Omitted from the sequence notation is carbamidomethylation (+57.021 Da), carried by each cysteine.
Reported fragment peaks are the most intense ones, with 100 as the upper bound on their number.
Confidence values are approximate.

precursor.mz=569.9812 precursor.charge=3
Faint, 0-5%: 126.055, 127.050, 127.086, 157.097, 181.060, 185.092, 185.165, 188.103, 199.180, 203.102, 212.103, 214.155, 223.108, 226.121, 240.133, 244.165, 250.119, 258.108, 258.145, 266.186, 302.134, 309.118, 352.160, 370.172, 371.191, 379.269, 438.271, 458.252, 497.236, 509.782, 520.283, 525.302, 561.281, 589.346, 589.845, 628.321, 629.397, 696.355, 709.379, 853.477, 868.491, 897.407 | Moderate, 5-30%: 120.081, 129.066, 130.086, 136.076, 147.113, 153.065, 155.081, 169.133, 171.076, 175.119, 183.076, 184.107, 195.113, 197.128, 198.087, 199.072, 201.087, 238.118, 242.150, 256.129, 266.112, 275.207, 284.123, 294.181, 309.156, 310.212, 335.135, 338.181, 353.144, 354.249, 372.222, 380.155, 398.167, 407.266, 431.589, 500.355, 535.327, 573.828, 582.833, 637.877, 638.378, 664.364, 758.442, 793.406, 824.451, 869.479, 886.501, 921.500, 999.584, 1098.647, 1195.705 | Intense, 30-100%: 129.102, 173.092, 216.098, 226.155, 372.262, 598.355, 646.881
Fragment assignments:
147.113 → y1
275.207 → y2
372.262 → y3
500.355 → y4
629.397 → y5
758.442 → y6
886.501 → y7
999.584 → y8
1098.647 → y9
1195.705 → y10
598.355 → y10 2+
646.881 → y11 2+
201.087 → b2
302.134 → b3
129.102 → y1-H2O
130.086 → y1-NH3
354.249 → y3-H2O
868.491 → y7-H2O
869.479 → y7-NH3
589.346 → y10-H2O 2+
589.845 → y10-NH3 2+
637.877 → y11-H2O 2+
183.076 → b2-H2O
284.123 → b3-H2O
398.167 → b4-H2O
173.092 → a2
169.133 → int(PV-CO)
184.107 → int(NP-CO)
188.103 → int(TN-CO)
195.113 → int(PP)
197.128 → int(PV)
198.087 → int(TN-H2O)
212.103 → int(NP)
214.155 → int(IQ-CO)
216.098 → int(TN)
226.155 → int(KP)
240.133 → int(EK-H2O)
242.150 → int(IQ)
258.108 → int(QE)
258.145 → int(EK)
294.181 → int(PPV)
309.156 → int(NPP)
310.212 → int(PVI)
371.191 → int(IQE)
407.266 → int(PPVI)
438.271 → int(PVIQ)
535.327 → int(PPVIQ)
664.364 → int(PPVIQE)
696.355 → int(PVIQEE)
638.378 → y11-H2O 2+ iso1
Hits:
1. EATNPPVIQEEKPKK | 99%
Modifications: none | Formula: C75H126N20O25 | Precursor mass error: +0.9 ppm | Cleavages seen: 13 of 14 | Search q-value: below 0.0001 | Observed mass: 1706.922 Da | Order not fixed by the main ion series: E1-A2

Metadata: Source species: Homo sapiens. Sample details: strain: HBLAK; material: cultured cells; genotype: empty vector control; health: benign urothelial; medium: CnT-Prime epithelial culture medium. The proteins underwent trypsin digestion. These are HCD spectra acquired on Q Exactive.